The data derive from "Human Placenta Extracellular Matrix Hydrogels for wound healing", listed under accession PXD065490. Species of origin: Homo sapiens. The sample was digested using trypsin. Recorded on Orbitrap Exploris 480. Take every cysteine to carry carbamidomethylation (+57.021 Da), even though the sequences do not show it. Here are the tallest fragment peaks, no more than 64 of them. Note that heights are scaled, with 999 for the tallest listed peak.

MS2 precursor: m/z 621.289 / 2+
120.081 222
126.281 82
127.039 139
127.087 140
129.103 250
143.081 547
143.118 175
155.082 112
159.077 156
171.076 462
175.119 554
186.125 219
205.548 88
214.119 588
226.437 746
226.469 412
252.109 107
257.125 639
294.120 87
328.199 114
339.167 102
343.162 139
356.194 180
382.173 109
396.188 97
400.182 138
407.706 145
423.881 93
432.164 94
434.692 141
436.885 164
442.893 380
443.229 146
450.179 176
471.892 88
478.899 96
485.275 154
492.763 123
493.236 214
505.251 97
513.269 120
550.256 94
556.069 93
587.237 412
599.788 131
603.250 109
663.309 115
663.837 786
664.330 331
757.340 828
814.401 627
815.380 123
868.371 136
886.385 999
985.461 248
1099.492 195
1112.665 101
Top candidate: (carb)-VNVEGIHCDR (confidence 90%)
Formula: C49H80N18O18S; Theoretical neutral mass: 1240.5619 Da; Share of listed intensity explained: 48%; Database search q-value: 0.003; From protein: Laminin subunit alpha-2 (LAMA2, P24043); Location: 1138-1147; Organism: Homo sapiens
Annotated peaks:
  143.081 b1
  175.119 y1
  186.125 internal NV-28
  214.119 internal NV
  257.125 b2
  328.199 a3
  339.167 b3-17
  343.162 internal NVE
  356.194 b3
  400.182 internal NVEG
  432.164 y3-18
  434.692 y7-18^2+
  450.179 y3
  493.236 y8^2+
  550.256 y9^2+
  587.237 y4
  757.340 y6
  868.371 y7-18
  886.385 y7
  985.461 y8
  1099.492 y9